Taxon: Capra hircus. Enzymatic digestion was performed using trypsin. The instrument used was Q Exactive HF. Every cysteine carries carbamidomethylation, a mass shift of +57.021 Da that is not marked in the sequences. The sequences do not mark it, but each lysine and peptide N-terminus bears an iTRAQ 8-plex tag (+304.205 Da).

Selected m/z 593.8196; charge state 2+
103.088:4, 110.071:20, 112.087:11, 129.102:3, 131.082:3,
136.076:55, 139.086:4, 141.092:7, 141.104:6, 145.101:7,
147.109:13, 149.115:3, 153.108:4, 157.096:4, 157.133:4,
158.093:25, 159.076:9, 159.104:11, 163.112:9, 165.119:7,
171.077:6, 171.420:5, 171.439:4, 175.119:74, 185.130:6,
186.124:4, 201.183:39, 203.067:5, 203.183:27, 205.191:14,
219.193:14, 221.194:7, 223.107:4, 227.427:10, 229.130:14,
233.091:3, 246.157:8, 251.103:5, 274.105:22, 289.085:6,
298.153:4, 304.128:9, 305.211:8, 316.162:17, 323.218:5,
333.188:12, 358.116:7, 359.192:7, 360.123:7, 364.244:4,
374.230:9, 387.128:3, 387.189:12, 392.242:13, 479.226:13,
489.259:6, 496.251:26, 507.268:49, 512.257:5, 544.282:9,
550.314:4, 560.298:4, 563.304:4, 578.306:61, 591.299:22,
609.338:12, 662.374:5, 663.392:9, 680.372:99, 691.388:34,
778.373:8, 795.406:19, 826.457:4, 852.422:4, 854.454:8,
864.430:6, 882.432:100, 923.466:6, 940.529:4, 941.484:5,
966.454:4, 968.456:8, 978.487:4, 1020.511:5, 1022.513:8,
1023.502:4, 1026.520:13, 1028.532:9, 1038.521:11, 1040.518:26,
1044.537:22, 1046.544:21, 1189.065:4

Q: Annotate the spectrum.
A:
680.372 y6+
175.119 y1+
578.306 b3+
136.076 imm Y
507.268 b2+
691.388 b4+
496.251 y4+
158.093 y1-NH3+
795.406 y7+
316.162 y3-NH3+
229.130 y2-NH3+
479.226 y4-NH3+
392.242 b1+
609.338 y5+
333.188 y3+
112.087 imm R-NH3
663.392 a4+
159.076 internal-SA
854.454 b5+
778.373 y7-NH3+
246.157 y2+
305.211 cleaved tag
185.130 internal-AI
489.259 b2-H2O+
923.466 b6-H2O+
662.374 y6-H2O+
251.103 internal-YS
941.484 b6+
826.457 a5+
157.133 internal-AI-CO
550.314 a3+
223.107 internal-YS-CO
364.244 a1+
560.298 b3-H2O+
233.091 internal-YS-H2O
131.082 internal-SA-CO

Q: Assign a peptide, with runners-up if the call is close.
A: SDAIYSAR
How sure: almost certain, 99%

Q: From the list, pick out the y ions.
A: y1, y2, y3, y4, y5, y6 and y7.

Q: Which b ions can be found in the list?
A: b1, b2, b3, b4, b5 and b6.

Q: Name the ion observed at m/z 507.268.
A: Peak m/z 507.268 -> b2+: the first 2 residues (SD), charge 1+.